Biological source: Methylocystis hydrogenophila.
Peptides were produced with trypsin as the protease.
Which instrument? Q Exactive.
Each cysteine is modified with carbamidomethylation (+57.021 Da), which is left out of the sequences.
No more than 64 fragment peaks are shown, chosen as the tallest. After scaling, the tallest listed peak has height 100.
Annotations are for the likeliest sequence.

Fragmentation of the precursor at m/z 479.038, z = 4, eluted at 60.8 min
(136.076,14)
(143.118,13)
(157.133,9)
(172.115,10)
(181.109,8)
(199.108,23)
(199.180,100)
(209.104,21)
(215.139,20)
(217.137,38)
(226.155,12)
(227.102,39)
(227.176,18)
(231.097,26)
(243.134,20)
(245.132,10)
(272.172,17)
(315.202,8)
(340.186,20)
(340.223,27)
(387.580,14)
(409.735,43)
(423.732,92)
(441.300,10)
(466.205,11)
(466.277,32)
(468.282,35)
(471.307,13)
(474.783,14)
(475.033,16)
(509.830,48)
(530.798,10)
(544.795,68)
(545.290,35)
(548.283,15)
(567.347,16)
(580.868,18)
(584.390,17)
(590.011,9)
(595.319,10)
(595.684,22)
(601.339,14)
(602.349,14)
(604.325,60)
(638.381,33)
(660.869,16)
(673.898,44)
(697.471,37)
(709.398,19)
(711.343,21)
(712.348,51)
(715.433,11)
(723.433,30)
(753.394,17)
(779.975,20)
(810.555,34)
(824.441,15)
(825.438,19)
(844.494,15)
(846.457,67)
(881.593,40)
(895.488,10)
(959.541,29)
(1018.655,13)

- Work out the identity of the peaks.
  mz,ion
226.16,b2
315.20,y3
340.19,internal PEI
340.22,y9^3+
387.58,y11^3+
441.30,y8^2+
468.28,b4
471.31,y4
474.78,prec-NH3^4+
475.03,prec-NH3^4+ 13C
509.83,y9^2+
567.35,b5
580.87,y11^2+
584.39,y5
595.68,y17^3+
638.38,b6
673.90,y13^2+
697.47,y6
723.43,y14^2+
779.98,y15^2+
810.56,y7
844.49,y16^2+
881.59,y8
895.49,b9
1018.66,y9

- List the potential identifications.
  KPEIVADAAHAILIRPAK - 0.99

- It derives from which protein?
  NAD(P)-dependent oxidoreductase (F7D13_05005, A0ABX6EF87, Methylocystis rosea), residues 223 to 240 (shared; other genes: 1).

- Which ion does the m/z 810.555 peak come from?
  m/z 810.555 is assigned as y7, that is, the last 7 residues (ILIRPAK), charge 1+.

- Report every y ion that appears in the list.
  y3, y4, y5, y6, y7, y8, y9, y11, y13, y14, y15, y16 and y17.

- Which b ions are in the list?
  b2, b4, b5, b6 and b9.